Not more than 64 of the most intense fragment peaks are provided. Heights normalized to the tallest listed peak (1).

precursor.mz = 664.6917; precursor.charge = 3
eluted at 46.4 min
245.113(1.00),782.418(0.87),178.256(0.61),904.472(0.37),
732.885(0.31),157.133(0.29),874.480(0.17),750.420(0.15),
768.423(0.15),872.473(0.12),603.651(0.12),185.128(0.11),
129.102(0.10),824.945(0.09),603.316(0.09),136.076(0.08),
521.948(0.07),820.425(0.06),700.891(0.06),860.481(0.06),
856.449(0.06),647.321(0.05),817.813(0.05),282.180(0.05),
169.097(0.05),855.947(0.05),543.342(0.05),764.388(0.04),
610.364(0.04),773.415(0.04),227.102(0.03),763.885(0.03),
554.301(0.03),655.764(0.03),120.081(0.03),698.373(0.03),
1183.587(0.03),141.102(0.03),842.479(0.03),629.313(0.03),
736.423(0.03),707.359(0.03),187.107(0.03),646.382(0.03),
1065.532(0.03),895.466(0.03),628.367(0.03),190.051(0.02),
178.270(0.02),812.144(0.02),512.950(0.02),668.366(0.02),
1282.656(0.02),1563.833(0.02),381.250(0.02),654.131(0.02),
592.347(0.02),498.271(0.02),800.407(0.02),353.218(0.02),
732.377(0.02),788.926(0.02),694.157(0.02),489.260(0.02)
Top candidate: ALPALVM(+15.99)SKGHRIEEVPE
How sure: 0.90
Molecular formula: C87H146N24O27S; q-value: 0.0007; Precursor neutral mass: 1991.053 Da
Annotated peaks: 157.133 (a2); 185.128 (b2); 227.102 (y2-H2O); 245.113 (y2); 282.180 (b3); 353.218 (b4); 381.250 (PALV internal); 603.316 (y16^3); 603.651 (y16^3 M+1); 763.885 (y13^2); 764.388 (y13^2 M+1); 820.425 (y14^2); 824.945 (b15^2); 855.947 (y15^2); 856.449 (y15^2 M+1); 872.473 (y16-CH4SO^2); 874.480 (b16^2); 895.466 (y16-H2O^2); 904.472 (y16^2); 1065.532 (y9)

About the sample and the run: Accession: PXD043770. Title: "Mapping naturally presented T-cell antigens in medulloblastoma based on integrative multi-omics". Sample from Homo sapiens. Conditions of this sample: material: brain tumor tissue; clinical group: medulloblastoma; extract: HLA class II immunoprecipitation (Tü39 and L243). Protease treatment was omitted before the peptides were measured. Instrument: Orbitrap Fusion Lumos, HCD.